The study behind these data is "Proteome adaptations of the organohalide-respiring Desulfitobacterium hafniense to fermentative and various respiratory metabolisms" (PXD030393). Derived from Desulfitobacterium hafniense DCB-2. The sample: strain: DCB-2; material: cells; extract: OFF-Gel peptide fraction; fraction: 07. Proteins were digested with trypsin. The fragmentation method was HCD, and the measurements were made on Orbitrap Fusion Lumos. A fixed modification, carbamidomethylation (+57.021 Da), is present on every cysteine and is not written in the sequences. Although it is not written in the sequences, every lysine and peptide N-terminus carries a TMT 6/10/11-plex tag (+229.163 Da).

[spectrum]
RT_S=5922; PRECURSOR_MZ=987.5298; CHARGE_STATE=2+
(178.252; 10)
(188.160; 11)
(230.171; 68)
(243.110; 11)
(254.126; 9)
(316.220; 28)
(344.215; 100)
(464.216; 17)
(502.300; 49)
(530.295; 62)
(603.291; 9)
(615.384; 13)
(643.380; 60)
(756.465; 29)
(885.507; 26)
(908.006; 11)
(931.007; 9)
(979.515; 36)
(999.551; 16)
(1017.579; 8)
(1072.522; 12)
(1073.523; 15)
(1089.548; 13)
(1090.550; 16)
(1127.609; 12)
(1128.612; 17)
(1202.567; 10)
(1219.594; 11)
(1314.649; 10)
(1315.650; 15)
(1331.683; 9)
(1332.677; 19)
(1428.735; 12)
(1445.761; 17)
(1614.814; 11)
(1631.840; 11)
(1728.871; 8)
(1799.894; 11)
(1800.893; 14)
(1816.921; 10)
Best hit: NWLLENQINRPSFN (99%)
Mods: only the fixed ones
Calculated monoisotopic mass: 1973.0322 Da
Share of listed intensity explained: 69%
Bond coverage: 8 of 13
Measured neutral mass: 1973.045 Da
Residues whose order the peaks leave open: I8-R10, P11-N14
Assignments: 230.171 [cleaved tag] | 243.110 [internal NQ] | 316.220 [a1] | 344.215 [b1] | 464.216 [y4] | 502.300 [a2] | 530.295 [b2] | 603.291 [y5-17] | 615.384 [a3] | 643.380 [b3] | 756.465 [b4] | 885.507 [b5] | 999.551 [b6] | 1072.522 [y9-17] | 1073.523 [y9-17+i] | 1089.548 [y9] | 1090.550 [y9+i] | 1127.609 [b7] | 1314.649 [y11-17] | 1331.683 [y11]